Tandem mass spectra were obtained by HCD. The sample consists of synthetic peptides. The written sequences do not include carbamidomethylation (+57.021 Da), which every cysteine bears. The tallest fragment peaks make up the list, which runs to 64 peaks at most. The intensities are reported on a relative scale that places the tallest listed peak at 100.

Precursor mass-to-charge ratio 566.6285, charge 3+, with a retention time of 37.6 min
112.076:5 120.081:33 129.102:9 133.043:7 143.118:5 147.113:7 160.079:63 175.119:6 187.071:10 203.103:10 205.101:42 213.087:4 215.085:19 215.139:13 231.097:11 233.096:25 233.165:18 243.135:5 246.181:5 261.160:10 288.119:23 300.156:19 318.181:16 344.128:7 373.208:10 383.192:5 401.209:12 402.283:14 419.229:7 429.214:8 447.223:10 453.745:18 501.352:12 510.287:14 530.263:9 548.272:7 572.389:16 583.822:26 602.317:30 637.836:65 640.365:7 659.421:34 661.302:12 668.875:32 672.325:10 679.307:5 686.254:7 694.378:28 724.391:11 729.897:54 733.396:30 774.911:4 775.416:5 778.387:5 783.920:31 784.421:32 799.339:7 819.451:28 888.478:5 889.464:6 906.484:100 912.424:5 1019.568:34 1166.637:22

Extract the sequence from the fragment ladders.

At charge 3+, a precursor m/z of 566.6285 gives a neutral mass of 1696.864 Da.

y series | from C-terminus | start H2O + H+ (19.018):
y1 147.113: +128.095 = K
y2 246.181: +99.068 = V
y3 402.283: +156.102 = R
y4 501.352: +99.069 = V
y5 572.389: +71.037 = A
y6 659.421: +87.032 = S
y7 819.451: +160.030 = C(+57.02)
y8 906.484: +87.033 = S
y9 1019.568: +113.084 = L/I
y10 1166.637: +147.069 = F
Delta mass, final y ion to intact peptide (MH+): 531.23 = an unresolved gap

The b-ion series, read from the N-terminus, with a start of 1.007 (one proton):
b2 233.096: +232.089 = possibly M + T (order not shown)
b ion 679.307: +446.211 = an unresolved gap

Given the precursor mass, the b ion at 233.096 and the y ion at 1166.637 break bonds that are 299.15 apart: possibly L/I + W (order not shown)

The steps fix [232.089 Da][299.15 Da]FLSCSAVRVK, where a mass stands for residues that they leave open. Mass does not tell L from I, so L stands for either.

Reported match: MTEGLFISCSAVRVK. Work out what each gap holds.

The gap of 232.089 is MT, calculated 232.088.
The gap of 299.15 is EGL, calculated 299.148.
Calculated mass 1696.864 Da; observed 1696.864 Da.

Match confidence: 99%
Ions assigned: [(120.081, "imm(F)"), (129.102, "y1-H2O"), (133.043, "imm(C(cam))"), (147.113, "y1"), (187.071, "int(EG)"), (203.103, "int(TE-CO)"), (205.101, "a2"), (213.087, "int(TE-H2O)"), (215.085, "b2-H2O"), (231.097, "int(TE)"), (233.096, "b2"), (233.165, "int(LF-CO)"), (246.181, "y2"), (261.160, "int(LF)"), (288.119, "int(TEG)"), (300.156, "int(EGL)"), (318.181, "int(GLF)"), (344.128, "b3-H2O"), (402.283, "y3"), (447.223, "int(EGLF)"), (453.745, "y8 2+"), (501.352, "y4"), (510.287, "y9 2+"), (572.389, "y5"), (583.822, "y10 2+"), (640.365, "y11 2+"), (659.421, "y6"), (661.302, "b6-H2O"), (668.875, "y12 2+"), (679.307, "b6"), (724.391, "y13-H2O 2+"), (733.396, "y13 2+"), (774.911, "y14-H2O 2+"), (775.416, "y14-H2O 2+ isotope"), (783.920, "y14 2+"), (784.421, "y14 2+ isotope"), (819.451, "y7"), (888.478, "y8-H2O"), (889.464, "y8-NH3"), (906.484, "y8"), (1019.568, "y9"), (1166.637, "y10")]